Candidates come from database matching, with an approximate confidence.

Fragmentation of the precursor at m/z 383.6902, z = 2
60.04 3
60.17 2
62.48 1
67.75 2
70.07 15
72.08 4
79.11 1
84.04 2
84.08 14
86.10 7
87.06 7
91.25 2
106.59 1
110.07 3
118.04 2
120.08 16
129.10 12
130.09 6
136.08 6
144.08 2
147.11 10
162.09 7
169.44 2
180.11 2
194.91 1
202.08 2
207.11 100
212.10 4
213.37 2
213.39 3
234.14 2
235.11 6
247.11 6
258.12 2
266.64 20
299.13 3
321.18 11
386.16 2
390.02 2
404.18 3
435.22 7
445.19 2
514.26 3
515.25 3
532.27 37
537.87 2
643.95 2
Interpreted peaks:
147.11  y1+ +K
234.14  y2+ +S
321.18  y3+ +S
435.22  y4+ +N
532.27  y5+ +P
266.64  y5++
235.11  b2+ +SF
129.10  y1-H2O+
130.09  y1-NH3+
514.26  y5-H2O+
515.25  y5-NH3+
258.12  y5-NH3++
60.04  a1+
207.11  a2+
202.08  int. NS
212.10  int. PN
299.13  int. PNS
386.16  int. PNSS
70.07  Imm-P
84.08  Imm-K-NH3
87.06  Imm-N
120.08  Imm-F
Best match: SFPNSSK [confident]
Mods: none; Calculated monoisotopic mass: 765.3657 Da; Error: +0.2 ppm; Share of listed intensity explained: 81%; Bonds covered: 5 of 6; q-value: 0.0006

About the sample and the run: Sample: Maribacter sp. MAR_2009_72. Recorded for this sample: strain: MAR_2009_72 (DSM 29384); material: cells; medium: HaHa_100V with 0.3 g/L casamino acids; treatment: galactose; dose: 2 g/L; time: harvest at OD600 0.25. Digest: trypsin. The instrument was Q Exactive HF, and the fragmentation method was HCD.